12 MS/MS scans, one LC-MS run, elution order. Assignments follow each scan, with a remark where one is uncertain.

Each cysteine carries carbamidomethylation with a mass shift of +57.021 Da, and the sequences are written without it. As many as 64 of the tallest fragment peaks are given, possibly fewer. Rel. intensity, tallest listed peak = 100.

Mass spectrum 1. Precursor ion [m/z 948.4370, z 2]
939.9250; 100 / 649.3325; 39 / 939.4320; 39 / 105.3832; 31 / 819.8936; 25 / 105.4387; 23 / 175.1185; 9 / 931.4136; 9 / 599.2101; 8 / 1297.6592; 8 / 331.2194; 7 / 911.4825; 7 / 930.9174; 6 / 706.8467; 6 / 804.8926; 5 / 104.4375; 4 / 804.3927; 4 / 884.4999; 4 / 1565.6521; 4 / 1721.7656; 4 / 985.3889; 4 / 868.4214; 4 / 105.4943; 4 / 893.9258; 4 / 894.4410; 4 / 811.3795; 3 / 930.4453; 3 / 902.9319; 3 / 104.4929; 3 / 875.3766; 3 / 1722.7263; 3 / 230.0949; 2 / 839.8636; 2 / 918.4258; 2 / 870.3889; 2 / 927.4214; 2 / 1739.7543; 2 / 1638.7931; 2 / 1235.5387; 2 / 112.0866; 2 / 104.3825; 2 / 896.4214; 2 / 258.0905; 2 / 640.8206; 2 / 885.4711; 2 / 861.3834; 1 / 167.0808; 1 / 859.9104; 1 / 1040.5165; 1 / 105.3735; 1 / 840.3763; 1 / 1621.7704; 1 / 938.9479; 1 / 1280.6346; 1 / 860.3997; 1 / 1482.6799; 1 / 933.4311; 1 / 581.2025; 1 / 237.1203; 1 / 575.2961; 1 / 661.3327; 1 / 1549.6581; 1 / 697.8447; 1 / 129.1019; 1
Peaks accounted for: 112.0866 immonium R-NH3, 175.1185 y1, 230.0949 a2, 258.0905 b2, 331.2194 y2, 581.2025 b5-H2O, 599.2101 b5, 640.8206 y12-NH3²⁺, 649.3325 y12²⁺, 661.3327 y6, 697.8447 y13-H2O²⁺, 706.8467 y13²⁺, 811.3795 y15-NH3²⁺, 819.8936 y15²⁺, 859.9104 y16-NH3²⁺, 861.3834 b16²⁺, 868.4214 y16²⁺, 894.4410 y8-NH3, 911.4825 y8, 939.4320 prec-H2O²⁺, 939.9250 prec-NH3²⁺, 985.3889 b9, 1040.5165 y9, 1235.5387 b11, 1280.6346 y12-NH3, 1297.6592 y12, 1565.6521 b15, 1621.7704 y15-NH3, 1638.7931 y15, 1721.7656 b16
Proposed peptide: CPPEDASVEHLSGGERR (0.85) or CPPEDATVDHLSGGERR (0.10)
Different peptides fit this precursor.
Protein: Energy-dependent translational throttle protein EttA (ettA, A0A6N2RKV7); Residues whose order the peaks leave open: P3-E4, A6-V8, H10-L11, S12-E15

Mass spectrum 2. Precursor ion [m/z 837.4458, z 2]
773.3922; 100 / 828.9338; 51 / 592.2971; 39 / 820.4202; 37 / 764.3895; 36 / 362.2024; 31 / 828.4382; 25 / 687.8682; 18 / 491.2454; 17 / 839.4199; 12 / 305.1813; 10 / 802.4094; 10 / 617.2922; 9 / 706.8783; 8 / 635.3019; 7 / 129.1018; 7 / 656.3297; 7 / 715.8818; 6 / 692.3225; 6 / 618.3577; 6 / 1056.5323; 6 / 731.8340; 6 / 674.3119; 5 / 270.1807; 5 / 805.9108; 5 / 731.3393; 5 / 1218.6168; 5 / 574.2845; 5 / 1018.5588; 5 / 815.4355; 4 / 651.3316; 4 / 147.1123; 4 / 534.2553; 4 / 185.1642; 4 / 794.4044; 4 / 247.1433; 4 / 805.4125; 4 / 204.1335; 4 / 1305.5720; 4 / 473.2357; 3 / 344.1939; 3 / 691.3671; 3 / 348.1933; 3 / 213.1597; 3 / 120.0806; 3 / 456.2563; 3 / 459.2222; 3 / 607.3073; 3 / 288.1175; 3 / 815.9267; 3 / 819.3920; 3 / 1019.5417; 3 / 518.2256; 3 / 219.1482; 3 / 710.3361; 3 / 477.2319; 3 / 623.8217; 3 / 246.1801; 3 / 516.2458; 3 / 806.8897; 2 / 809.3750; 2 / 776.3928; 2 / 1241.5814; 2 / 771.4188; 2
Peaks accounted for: 129.1018 y1-H2O, 147.1123 y1, 288.1175 int. AES, 456.2563 b4, 618.3577 y5, 656.3297 b6, 687.8682 y12²⁺, 706.8783 b13²⁺, 764.3895 b14²⁺, 828.4382 prec-H2O²⁺, 828.9338 prec-NH3²⁺, 839.4199 b8-NH3, 1018.5588 y9, 1056.5323 b10, 1218.6168 y11
Proposed peptide: IADRAESLAETVRDK (0.90)
Residues whose order the peaks leave open: I1-D3, A5-E6, S7-E10, T11-R13

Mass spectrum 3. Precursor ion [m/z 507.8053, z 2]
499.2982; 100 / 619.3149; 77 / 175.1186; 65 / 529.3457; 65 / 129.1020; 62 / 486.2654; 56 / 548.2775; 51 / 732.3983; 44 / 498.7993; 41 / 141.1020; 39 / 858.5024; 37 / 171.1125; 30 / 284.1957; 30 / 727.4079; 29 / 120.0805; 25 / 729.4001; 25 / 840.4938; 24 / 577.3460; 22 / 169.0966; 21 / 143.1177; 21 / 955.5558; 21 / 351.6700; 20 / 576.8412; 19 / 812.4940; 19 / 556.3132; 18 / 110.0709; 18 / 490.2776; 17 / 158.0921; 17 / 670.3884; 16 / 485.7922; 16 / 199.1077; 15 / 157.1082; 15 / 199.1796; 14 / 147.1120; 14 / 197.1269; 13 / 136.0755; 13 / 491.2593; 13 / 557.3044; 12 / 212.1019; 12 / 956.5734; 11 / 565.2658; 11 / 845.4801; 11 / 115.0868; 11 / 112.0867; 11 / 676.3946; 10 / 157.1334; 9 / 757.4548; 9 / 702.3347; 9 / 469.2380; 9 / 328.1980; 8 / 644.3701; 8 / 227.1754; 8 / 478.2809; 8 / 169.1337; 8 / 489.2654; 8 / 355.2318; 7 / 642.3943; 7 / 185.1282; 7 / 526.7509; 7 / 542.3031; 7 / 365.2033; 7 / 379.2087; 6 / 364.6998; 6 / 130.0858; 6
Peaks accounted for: 112.0867 immonium R-NH3, 157.1082 y1-H2O, 158.0921 y1-NH3, 175.1186 y1, 328.1980 y3-NH3, 355.2318 int. ALGL, 469.2380 b4-NH3, 486.2654 b4, 498.7993 prec-H2O²⁺, 499.2982 prec-NH3²⁺, 529.3457 y5, 557.3044 b5, 642.3943 a6, 644.3701 y6, 670.3884 b6, 727.4079 b7, 757.4548 y7, 812.4940 a8, 840.4938 b8, 858.5024 y8
Proposed peptide: RTLDALGLR (0.99)
Residues whose order the peaks leave open: none
Probably co-isolated: GIILAGGSATR, 2+, precursor 508.30. Ions: 171.1125 b2, 284.1957 b3, 491.2593 y5, 548.2775 y6, 619.3149 y7, 732.3983 y8, 845.4801 y9

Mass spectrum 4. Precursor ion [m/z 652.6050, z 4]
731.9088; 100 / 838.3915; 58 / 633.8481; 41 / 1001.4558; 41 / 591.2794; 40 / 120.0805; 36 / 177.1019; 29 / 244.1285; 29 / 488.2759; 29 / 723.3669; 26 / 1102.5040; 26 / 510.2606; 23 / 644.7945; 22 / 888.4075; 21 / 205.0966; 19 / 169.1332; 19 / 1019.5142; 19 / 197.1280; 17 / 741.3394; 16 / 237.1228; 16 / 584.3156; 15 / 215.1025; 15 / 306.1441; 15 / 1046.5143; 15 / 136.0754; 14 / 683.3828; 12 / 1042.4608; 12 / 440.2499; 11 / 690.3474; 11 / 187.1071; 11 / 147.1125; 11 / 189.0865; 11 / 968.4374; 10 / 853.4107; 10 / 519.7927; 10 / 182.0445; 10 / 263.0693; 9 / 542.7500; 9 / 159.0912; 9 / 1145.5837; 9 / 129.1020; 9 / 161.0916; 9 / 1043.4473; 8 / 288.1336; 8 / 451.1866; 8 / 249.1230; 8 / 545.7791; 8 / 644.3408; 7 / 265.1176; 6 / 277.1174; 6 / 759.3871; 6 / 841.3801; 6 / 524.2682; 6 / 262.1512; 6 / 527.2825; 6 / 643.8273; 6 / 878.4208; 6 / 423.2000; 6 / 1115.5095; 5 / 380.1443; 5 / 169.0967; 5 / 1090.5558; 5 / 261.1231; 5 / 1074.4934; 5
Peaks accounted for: 120.0805 immonium F, 249.1230 a2, 277.1174 b2, 488.2759 y13³⁺, 519.7927 y9²⁺, 584.3156 y10²⁺, 633.8481 y11²⁺, 683.3828 y12²⁺, 731.9088 y13²⁺, 878.4208 b8, 1046.5143 b10, 1090.5558 b21²⁺, 1145.5837 b11
Proposed peptide: FEATKAETPAVPVVESIPANQRPR (0.90)
Protein: Transcription termination factor Rho (rho, A0A4Q5HGU7); Residues whose order the peaks leave open: F1-E2, A3-T8, P9-A10, S16-Q21, R22-R24
Probably co-isolated: TSFDYVPEM[+15.9949]AK, 2+, precursor 652.30. Ions: 147.1125 y1, 189.0865 b2, 591.2794 y5, 690.3474 y6, 853.4107 y7, 968.4374 y8, 1115.5095 y9

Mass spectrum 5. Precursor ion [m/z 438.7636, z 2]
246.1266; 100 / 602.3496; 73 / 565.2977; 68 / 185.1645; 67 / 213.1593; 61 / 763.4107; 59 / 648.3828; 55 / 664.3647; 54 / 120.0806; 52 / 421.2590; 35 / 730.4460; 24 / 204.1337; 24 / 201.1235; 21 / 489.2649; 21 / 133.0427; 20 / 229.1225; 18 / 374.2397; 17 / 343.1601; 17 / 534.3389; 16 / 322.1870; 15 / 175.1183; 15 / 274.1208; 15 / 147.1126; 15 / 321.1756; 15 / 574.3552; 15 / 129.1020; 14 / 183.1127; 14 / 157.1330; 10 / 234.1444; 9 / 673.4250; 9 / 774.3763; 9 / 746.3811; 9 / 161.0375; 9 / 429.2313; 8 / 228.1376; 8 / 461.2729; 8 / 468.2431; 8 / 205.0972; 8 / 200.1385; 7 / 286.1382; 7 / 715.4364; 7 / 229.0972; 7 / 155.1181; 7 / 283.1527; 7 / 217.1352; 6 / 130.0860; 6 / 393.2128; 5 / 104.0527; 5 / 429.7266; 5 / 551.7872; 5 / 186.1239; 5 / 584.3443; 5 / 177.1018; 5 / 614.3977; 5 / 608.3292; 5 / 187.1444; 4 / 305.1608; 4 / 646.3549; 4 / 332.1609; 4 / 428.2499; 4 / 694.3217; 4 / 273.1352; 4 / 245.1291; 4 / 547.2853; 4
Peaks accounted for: 120.0806 immonium F, 129.1020 y1-H2O, 130.0860 y1-NH3, 147.1126 y1, 185.1645 a2, 213.1593 b2, 234.1444 y2, 283.1527 y5²⁺, 321.1756 y3, 332.1609 int. PFS, 468.2431 y4, 547.2853 y5-H2O, 565.2977 y5, 646.3549 y6-H2O, 664.3647 y6
Proposed peptide: LVVPFSSK (0.99)
Residues whose order the peaks leave open: L1-V2
Probably co-isolated: FGVINISK, 2+, precursor 439.26. Ions: 205.0972 b2, 461.2729 y4, 574.3552 y5, 673.4250 y6, 730.4460 y7

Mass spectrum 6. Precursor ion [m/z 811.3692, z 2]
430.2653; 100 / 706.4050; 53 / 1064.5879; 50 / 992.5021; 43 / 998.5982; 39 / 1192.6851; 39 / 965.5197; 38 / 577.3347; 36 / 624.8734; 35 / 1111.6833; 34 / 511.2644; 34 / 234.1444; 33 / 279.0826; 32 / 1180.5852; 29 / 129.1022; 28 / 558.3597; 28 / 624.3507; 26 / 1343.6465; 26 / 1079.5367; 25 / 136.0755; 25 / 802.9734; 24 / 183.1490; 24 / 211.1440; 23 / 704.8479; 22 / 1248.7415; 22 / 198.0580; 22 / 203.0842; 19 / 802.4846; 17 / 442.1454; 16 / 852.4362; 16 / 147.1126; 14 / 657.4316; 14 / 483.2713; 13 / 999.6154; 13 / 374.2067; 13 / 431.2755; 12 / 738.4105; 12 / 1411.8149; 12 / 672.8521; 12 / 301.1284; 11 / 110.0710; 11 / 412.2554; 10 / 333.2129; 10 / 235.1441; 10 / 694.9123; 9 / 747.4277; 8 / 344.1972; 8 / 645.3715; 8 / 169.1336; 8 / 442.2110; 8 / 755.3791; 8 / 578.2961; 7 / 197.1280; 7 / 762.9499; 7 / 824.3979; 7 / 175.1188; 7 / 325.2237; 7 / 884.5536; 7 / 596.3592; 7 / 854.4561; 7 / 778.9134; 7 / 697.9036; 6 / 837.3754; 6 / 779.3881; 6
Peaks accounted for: 129.1022 y1-H2O, 136.0755 immonium Y, 147.1126 y1, 279.0826 b2, 442.1454 b3, 992.5021 y9, 1079.5367 y10, 1180.5852 y11, 1343.6465 y12
Proposed peptide: MM[+15.9949]YTSPANYDATLK (0.50) or M[+15.9949]MYTSPANYDATLK (0.40)
Positional isomers that this scan does not fully resolve.

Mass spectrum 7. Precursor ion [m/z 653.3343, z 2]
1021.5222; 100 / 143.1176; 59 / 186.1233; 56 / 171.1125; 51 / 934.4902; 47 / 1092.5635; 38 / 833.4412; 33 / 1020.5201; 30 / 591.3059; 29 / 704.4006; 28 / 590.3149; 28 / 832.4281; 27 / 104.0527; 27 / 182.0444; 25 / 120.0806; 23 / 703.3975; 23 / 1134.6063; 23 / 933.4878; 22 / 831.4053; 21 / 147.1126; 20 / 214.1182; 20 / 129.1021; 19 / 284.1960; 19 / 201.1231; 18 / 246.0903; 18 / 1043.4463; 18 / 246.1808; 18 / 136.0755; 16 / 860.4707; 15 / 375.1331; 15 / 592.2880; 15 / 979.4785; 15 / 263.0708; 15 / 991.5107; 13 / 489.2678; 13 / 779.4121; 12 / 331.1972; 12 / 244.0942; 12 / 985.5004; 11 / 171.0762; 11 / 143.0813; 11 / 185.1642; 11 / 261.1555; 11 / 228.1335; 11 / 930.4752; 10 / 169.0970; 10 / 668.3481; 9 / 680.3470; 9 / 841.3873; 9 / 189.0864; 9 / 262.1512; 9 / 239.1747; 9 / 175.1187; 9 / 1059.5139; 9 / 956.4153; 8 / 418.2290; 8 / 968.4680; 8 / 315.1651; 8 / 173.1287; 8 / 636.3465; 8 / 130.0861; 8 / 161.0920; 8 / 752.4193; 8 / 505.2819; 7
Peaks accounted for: 104.0527 immonium M, 129.1021 y1-H2O, 130.0861 y1-NH3, 147.1126 y1, 186.1233 a2, 214.1182 b2, 315.1651 b3, 860.4707 y8, 991.5107 y9, 1092.5635 y10
Proposed peptide: NVTMEEAIALSK (0.90)
Residues whose order the peaks leave open: N1-V2, E5-S11
Probably co-isolated: GLLSTEITAGDVK, 2+, precursor 652.35. Ions: 171.1125 b2, 246.1808 y2, 284.1960 b3, 418.2290 y4, 489.2678 y5, 590.3149 y6, 703.3975 y7, 933.4878 y9, 1020.5201 y10

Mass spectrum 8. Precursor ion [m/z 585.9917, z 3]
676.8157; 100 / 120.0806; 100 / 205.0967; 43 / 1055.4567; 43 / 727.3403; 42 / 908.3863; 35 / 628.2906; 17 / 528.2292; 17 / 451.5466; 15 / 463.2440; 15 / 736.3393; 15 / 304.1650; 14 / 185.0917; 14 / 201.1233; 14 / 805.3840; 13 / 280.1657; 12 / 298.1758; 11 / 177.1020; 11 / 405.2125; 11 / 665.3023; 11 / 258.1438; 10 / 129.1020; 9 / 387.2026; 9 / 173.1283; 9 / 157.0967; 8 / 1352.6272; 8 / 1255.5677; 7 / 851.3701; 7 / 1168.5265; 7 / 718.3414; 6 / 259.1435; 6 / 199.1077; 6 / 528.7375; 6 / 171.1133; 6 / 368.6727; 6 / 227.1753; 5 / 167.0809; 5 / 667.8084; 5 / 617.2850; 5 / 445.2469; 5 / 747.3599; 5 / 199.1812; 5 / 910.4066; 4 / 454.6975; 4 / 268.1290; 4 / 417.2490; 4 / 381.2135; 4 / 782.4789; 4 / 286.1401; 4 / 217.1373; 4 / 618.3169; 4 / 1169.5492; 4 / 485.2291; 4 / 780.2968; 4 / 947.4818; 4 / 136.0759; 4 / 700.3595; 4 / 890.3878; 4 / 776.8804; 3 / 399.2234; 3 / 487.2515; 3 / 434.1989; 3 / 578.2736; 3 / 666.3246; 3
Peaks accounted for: 434.1989 y4, 618.3169 y6, 747.3599 y7, 782.4789 b8
Proposed peptide: IAKPSLTAVQEALDSGR (0.90)
Residues whose order the peaks leave open: I1-A8, V9-Q10, A12-L13, D14-R17
Probably co-isolated: FGVTPSIFGDASDCRK, 3+, precursor 586.28. Ions: 205.0967 b2, 304.1650 b3, 405.2125 b4, 463.2440 y3, 578.2736 y4, 665.3023 y5, 736.3393 y6, 851.3701 y7, 908.3863 y8, 1055.4567 y9, 1255.5677 y11, 1352.6272 y12

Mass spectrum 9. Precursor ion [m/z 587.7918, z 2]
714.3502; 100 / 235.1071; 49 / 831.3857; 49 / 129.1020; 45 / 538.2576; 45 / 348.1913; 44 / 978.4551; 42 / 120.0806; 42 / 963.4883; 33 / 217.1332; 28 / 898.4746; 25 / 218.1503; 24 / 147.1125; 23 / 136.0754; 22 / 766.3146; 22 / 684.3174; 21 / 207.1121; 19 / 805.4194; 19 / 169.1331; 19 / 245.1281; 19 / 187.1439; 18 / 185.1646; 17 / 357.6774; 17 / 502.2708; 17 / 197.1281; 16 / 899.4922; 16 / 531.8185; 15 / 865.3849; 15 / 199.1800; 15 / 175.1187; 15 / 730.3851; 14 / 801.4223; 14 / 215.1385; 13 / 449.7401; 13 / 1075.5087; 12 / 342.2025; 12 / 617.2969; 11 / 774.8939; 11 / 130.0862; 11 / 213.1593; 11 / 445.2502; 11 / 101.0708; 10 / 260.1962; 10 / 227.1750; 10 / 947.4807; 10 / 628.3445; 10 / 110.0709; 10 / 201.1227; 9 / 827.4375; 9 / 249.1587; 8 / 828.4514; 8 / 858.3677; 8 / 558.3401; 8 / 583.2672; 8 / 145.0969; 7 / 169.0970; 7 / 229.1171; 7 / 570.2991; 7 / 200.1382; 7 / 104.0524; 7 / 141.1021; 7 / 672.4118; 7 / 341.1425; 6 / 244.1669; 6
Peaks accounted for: 120.0806 immonium F, 129.1020 y1-H2O, 130.0862 y1-NH3, 136.0754 immonium Y, 147.1125 y1, 169.1331 a2, 197.1281 b2, 200.1382 y2-H2O, 201.1227 y2-NH3, 218.1503 y2, 538.2576 y9²⁺, 583.2672 y5, 684.3174 y6, 831.3857 y7, 978.4551 y8, 1075.5087 y9
Proposed peptide: VPFFTSYDAK (0.99)
Residues whose order the peaks leave open: S6-D8
Probably co-isolated: HLGPDMDVPAGDIGVGGR, 3+, precursor 588.29. Ions: 175.1187 y1, 445.2502 y5, 730.3851 y8, 766.3146 b7, 801.4223 y9, 865.3849 b8, 898.4746 y10

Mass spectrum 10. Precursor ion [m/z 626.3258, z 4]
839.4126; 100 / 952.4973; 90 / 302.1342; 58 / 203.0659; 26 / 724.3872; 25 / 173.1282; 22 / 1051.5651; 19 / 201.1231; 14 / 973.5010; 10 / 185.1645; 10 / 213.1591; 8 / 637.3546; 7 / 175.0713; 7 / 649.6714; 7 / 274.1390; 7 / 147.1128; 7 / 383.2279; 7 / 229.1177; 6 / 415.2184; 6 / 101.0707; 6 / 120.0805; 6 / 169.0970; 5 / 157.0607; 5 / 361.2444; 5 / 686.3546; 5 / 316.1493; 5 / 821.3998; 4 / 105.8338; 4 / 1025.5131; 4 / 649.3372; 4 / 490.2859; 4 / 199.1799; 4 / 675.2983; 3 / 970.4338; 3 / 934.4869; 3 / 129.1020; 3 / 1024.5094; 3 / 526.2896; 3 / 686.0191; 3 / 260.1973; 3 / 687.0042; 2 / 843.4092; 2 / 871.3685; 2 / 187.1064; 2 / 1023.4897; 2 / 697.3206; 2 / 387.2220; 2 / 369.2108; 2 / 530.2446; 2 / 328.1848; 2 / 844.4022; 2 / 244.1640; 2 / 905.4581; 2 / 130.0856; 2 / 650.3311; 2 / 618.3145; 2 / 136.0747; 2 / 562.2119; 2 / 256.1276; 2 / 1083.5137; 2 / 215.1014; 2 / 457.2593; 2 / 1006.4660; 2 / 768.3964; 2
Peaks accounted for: 101.0707 immonium Q, 129.1020 y1-H2O, 130.0856 y1-NH3, 136.0747 immonium Y, 147.1128 y1, 173.1282 a2, 201.1231 b2, 244.1640 y2, 316.1493 b3, 457.2593 y8²⁺, 649.3372 y17³⁺, 649.6714 y17³⁺+i, 686.3546 y6-NH3, 973.5010 y17²⁺
Proposed peptide: SLDLQPYVDKVSDEPLMKEAPK (0.90)
Residues whose order the peaks leave open: S1-L2, L4-Q5, P6-E14, P15-A20

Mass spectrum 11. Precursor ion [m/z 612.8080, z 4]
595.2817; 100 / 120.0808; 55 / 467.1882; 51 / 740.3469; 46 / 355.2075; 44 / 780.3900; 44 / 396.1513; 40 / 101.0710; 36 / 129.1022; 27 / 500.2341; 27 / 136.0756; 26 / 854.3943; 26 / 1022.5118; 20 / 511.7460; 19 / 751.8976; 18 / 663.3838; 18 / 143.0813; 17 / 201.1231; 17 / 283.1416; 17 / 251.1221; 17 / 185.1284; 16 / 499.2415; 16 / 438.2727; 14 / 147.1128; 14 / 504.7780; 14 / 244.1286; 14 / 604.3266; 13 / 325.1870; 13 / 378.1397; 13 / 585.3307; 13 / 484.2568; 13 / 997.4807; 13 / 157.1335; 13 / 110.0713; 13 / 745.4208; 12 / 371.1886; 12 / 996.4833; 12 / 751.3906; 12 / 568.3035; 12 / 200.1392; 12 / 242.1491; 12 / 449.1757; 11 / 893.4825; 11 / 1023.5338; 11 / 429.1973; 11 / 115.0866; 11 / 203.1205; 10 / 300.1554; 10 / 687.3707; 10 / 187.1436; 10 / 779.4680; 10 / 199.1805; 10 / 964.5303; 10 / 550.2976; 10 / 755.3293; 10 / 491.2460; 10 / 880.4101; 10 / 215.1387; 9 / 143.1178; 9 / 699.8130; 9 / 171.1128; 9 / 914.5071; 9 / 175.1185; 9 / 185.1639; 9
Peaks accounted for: 101.0710 immonium Q, 110.0713 immonium H, 115.0866 a2, 120.0808 immonium F, 143.0813 b2, 175.1185 y1, 244.1286 b3, 283.1416 int. NPA, 325.1870 int. PGAV, 438.2727 int. PGAVI, 511.7460 y9²⁺, 550.2976 b7-H2O, 568.3035 b7, 663.3838 b8-H2O, 699.8130 y12²⁺, 740.3469 y6, 755.3293 y13-NH3²⁺, 854.3943 y7
Proposed peptide: AATPGAVILQQFDNPANPAMHER (0.90)
Residues whose order the peaks leave open: P4-V7, I8-Q11, F12-N14, P15-A16, P18-E22

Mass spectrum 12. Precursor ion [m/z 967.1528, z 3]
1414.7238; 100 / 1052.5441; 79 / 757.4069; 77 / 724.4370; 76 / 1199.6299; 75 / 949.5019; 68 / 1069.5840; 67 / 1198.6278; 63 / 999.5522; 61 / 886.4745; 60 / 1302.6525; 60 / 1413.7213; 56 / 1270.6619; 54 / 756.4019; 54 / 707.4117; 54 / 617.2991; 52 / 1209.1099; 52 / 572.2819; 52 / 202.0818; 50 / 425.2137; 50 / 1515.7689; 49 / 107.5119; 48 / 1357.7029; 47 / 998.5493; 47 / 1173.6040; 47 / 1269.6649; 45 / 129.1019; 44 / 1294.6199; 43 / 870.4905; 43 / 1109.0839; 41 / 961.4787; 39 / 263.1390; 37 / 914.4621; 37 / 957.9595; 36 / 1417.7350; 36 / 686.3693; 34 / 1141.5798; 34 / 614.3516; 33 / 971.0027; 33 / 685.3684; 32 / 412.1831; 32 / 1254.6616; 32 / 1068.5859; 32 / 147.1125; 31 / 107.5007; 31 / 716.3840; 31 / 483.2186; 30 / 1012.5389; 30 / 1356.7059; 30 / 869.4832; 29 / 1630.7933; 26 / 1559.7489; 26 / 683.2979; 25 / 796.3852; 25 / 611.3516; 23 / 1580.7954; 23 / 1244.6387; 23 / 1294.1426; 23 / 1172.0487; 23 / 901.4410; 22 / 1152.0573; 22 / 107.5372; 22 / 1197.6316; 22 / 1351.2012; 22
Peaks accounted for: 129.1019 y1-H2O, 147.1125 y1, 412.1831 b4, 483.2186 b5, 683.2979 b7, 796.3852 b8, 914.4621 y16²⁺, 961.4787 prec-NH3³⁺, 971.0027 y17²⁺, 1052.5441 y18²⁺, 1109.0839 y19²⁺, 1173.6040 y20²⁺, 1209.1099 y21²⁺, 1244.6387 y22²⁺, 1357.7029 y24-NH3²⁺
Proposed peptide: [-17.0265]-QGKDAAEIYIQQGRQDLADEELAQVK (0.90)
Protein: GatB/YqeY domain-containing protein (DW712_08140, A0A3E4KP73); Residues whose order the peaks leave open: Q1-D4, Q11-V25
Probably co-isolated: SNTDTGSAEAQIALFSYR, 2+, precursor 965.96. Ions: 202.0818 b2, 425.2137 y3, 572.2819 y4, 685.3684 y5, 756.4019 y6, 869.4832 y7, 1068.5859 y9, 1197.6316 y10

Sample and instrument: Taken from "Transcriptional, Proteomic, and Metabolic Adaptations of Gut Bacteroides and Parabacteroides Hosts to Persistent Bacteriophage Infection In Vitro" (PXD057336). Enzyme: trypsin. Data were collected with HCD fragmentation on Orbitrap Exploris 480.